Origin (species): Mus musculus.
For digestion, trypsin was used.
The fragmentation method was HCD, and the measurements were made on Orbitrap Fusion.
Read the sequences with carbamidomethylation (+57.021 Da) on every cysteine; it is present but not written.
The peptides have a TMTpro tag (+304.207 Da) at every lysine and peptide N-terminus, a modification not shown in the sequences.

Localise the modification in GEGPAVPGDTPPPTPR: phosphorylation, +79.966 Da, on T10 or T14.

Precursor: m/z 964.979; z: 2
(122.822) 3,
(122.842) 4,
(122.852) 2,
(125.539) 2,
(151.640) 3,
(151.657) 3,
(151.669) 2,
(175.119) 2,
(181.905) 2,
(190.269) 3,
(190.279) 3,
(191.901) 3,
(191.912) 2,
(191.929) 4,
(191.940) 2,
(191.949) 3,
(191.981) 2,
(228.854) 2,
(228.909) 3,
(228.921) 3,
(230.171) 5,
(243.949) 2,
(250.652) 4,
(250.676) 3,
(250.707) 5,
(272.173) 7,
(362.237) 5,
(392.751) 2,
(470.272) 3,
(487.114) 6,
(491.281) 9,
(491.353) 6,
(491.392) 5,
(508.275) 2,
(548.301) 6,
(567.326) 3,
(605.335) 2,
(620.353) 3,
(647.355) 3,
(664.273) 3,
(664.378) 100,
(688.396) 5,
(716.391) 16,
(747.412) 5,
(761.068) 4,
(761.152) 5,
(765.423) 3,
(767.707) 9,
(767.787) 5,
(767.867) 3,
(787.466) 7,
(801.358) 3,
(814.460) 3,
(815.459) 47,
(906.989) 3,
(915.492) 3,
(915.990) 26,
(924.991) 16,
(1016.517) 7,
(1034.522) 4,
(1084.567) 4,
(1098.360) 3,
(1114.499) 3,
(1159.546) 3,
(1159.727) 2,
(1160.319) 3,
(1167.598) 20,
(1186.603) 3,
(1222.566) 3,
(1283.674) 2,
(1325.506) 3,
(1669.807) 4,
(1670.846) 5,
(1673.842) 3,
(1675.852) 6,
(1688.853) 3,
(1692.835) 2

The modification is assigned to T10: GEGPAVPGDT(ph)PPPTPR. A fit to y4 at 470.272, y5 at 567.326 and y6 at 664.378 is obtained with T10 and not with T14.

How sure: 99%
Ions assigned: 175.12 is y1 | 272.17 is y2 | 362.24 is b1 | 470.27 is y4 | 491.28 is b2 | 548.30 is b3 | 567.33 is y5 | 647.36 is y6-NH3 | 664.38 is y6 | 688.40 is a5 | 716.39 is b5 | 747.41 is y7-H3PO4 | 787.47 is a6 | 815.46 is b6 | 915.99 is precursor-H3PO4++ | 1016.52 is y10-H3PO4 | 1084.57 is b9 | 1114.50 is y10 | 1167.60 is b10-H3PO4 | 1283.67 is y13-H3PO4